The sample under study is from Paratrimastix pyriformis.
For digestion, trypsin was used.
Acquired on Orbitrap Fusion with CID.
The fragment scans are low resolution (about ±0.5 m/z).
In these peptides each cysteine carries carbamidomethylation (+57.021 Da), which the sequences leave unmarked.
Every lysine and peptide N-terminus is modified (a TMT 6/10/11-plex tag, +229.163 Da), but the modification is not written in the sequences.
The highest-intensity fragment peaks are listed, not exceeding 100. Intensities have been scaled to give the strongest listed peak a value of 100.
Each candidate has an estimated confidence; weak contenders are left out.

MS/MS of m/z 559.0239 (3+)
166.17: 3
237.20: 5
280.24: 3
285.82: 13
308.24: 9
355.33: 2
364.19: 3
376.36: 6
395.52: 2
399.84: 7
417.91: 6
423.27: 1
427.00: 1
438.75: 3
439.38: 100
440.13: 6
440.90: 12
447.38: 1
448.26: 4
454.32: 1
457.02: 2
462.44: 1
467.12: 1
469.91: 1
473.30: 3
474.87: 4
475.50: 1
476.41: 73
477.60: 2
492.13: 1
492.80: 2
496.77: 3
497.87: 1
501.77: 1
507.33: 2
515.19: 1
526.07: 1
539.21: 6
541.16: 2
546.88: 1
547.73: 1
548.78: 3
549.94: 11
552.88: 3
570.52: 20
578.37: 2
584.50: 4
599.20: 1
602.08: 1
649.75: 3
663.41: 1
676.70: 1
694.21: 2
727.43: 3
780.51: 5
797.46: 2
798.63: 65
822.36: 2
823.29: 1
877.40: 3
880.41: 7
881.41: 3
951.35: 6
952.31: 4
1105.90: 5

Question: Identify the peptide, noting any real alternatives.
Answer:
1) SVPTLAPPIPPK (firm)

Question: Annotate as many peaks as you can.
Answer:
m/z 376.36: y1+
m/z 473.30: y2+
m/z 570.52: y3+
m/z 285.82: y3++
m/z 439.38: y6++
m/z 474.87: y7++
m/z 727.43: b5+
m/z 798.63: b6+
m/z 399.84: b6++
m/z 1105.90: b9+